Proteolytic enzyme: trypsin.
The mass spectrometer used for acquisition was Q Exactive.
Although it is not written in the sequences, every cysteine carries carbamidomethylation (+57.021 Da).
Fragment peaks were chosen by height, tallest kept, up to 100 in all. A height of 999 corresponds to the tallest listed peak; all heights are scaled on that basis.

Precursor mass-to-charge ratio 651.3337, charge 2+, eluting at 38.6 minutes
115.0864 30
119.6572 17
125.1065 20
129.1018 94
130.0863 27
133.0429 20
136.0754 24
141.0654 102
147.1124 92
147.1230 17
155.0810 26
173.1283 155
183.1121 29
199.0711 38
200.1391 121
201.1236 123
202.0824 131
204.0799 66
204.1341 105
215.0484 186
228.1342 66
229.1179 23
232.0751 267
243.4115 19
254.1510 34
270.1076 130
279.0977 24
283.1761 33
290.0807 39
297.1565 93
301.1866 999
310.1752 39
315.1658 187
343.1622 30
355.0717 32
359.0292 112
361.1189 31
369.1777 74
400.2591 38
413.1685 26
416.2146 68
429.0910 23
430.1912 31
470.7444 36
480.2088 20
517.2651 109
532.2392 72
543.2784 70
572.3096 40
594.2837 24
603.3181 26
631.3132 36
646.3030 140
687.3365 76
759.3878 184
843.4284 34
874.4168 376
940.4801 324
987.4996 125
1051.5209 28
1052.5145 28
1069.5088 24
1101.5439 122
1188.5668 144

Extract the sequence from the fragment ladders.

The 2+ precursor at m/z 651.3337 corresponds to a neutral mass of 1300.653 Da.

Start at 19.018 (water plus a proton) and follow the y series from the C-terminus:
y1 147.1124: +128.0946 = K
y2 204.1341: +57.0217 = G
y3 301.1866: +97.0525 = P
y4 416.2146: +115.0280 = D
y5 517.2651: +101.0505 = T
y6 646.3030: +129.0379 = E
y7 759.3878: +113.0848 = L/I
y8 874.4168: +115.0290 = D
y9 987.4996: +113.0828 = L/I
y10 1101.5439: +114.0443 = N
y11 1188.5668: +87.0229 = S
Between the last y ion and the whole peptide (MH+): 113.09 = L/I

b ladder (N-terminus first), start = proton (1.007):
b2 201.1236: +200.1163 = maybe L/I + S, or T + V; order not shown
b3 315.1658: +114.0422 = N
b5 543.2784: +228.1126 = maybe D + L/I, or E + V, or M + P; order not shown

Matched to ISNLDLETDPGK, 1300.651 Da calc. The mass differences alone cannot distinguish L from I.

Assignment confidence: 99%
Annotated peaks: 147.1124 (y1), 204.1341 (y2), 301.1866 (y3), 416.2146 (y4), 517.2651 (y5), 646.3030 (y6), 759.3878 (y7), 874.4168 (y8), 987.4996 (y9), 1101.5439 (y10), 1188.5668 (y11), 201.1236 (b2), 315.1658 (b3), 543.2784 (b5), 129.1018 (y1-H2O), 130.0863 (y1-NH3), 283.1761 (y3-H2O), 183.1121 (b2-H2O), 297.1565 (b3-H2O), 173.1283 (a2), 155.0810 (int PG), 200.1391 (int NL-CO), 202.0824 (int SN), 228.1342 (int NL), 229.1179 (int LD), 270.1076 (int DPG), 343.1622 (int NLD), 430.1912 (int SNLD)
Another precursor seems to contribute: ACEPGVDYVYK/2 at m/z 650.80, with 232.0751 (b2), 310.1752 (y2), 361.1189 (b3), 572.3096 (y4), 687.3365 (y5), 843.4284 (y7), 940.4801 (y8)